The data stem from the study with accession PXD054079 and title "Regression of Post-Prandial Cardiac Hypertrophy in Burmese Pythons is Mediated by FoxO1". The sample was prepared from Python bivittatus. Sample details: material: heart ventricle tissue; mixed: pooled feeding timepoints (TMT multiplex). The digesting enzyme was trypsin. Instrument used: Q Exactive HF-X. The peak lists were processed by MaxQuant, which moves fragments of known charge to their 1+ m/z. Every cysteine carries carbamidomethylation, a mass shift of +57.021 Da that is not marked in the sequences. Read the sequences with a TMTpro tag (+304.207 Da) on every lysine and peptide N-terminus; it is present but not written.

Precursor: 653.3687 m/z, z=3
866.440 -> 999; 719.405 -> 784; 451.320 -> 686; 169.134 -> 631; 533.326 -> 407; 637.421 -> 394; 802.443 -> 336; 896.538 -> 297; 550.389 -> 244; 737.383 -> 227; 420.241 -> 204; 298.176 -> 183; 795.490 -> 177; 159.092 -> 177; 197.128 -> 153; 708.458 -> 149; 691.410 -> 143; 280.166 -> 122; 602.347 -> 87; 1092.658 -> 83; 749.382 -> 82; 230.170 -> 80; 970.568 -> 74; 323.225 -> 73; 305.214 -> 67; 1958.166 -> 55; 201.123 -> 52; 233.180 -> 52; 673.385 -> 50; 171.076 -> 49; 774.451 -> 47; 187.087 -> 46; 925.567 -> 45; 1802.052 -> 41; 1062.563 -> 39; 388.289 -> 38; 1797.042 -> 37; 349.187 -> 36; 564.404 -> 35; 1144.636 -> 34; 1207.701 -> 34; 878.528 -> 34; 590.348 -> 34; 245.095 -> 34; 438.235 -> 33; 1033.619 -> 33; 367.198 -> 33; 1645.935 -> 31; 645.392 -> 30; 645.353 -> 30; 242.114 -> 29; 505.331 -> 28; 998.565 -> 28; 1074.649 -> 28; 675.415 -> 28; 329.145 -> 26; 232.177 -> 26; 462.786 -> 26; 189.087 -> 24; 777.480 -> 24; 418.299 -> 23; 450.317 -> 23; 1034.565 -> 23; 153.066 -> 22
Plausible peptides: {"DLWM(ox)PVTSASVK": 0.99}
Mods: oxidation on M4
Formula: C76[13C]14H146N16[15N]4O25S
Mass error: +0.1 ppm
Matched intensity: 80%
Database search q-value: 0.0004
From protein: Titin (TTN, A0A9F5I8Y1)
Species: Python bivittatus
Order not shown by the fragments: P5-V6
Peak identities:
866.440 -> 999 (b4+); 719.405 -> 784 (b3+); 451.320 -> 686 (y1+); 169.134 -> 631 (int(PV-CO)); 533.326 -> 407 (b2+); 637.421 -> 394 (y3+); 802.443 -> 336 (b4-CH4SO+); 896.538 -> 297 (y6+); 550.389 -> 244 (y2+); 737.383 -> 227 (?); 420.241 -> 204 (b1+); 298.176 -> 183 (int(PVT)); 795.490 -> 177 (y5+); 159.092 -> 177 (imm(W)); 197.128 -> 153 (int(PV)); 708.458 -> 149 (y4+); 691.410 -> 143 (a3+); 280.166 -> 122 (int(PVT-H2O)); 602.347 -> 87 (?); 1092.658 -> 83 (y8+); 749.382 -> 82 (?); 230.170 -> 80 (?); 970.568 -> 74 (?); 323.225 -> 73 (?); 305.214 -> 67 (intact tag); 1958.166 -> 55 (?); 201.123 -> 52 (int(VT)); 233.180 -> 52 (?); 673.385 -> 50 (?); 171.076 -> 49 (int(TS-H2O)); 774.451 -> 47 (?); 187.087 -> 46 (?); 925.567 -> 45 (?); 1802.052 -> 41 (?); 1062.563 -> 39 (b6+); 388.289 -> 38 (?); 1797.042 -> 37 (?); 349.187 -> 36 (?); 564.404 -> 35 (?); 1144.636 -> 34 (?); 1207.701 -> 34 (?); 878.528 -> 34 (y6-H2O+); 590.348 -> 34 (?); 245.095 -> 34 (int(M(ox)P)); 438.235 -> 33 (?); 1033.619 -> 33 (?); 367.198 -> 33 (?); 1645.935 -> 31 (?); 645.392 -> 30 (?); 645.353 -> 30 (?); 242.114 -> 29 (?); 505.331 -> 28 (a2+); 998.565 -> 28 (b6-CH4SO+); 1074.649 -> 28 (y8-H2O+); 675.415 -> 28 (?); 329.145 -> 26 (?); 232.177 -> 26 (?); 462.786 -> 26 (?); 189.087 -> 24 (int(TS)); 777.480 -> 24 (y5-H2O+); 418.299 -> 23 (?); 450.317 -> 23 (?); 1034.565 -> 23 (a6+); 153.066 -> 22 (?)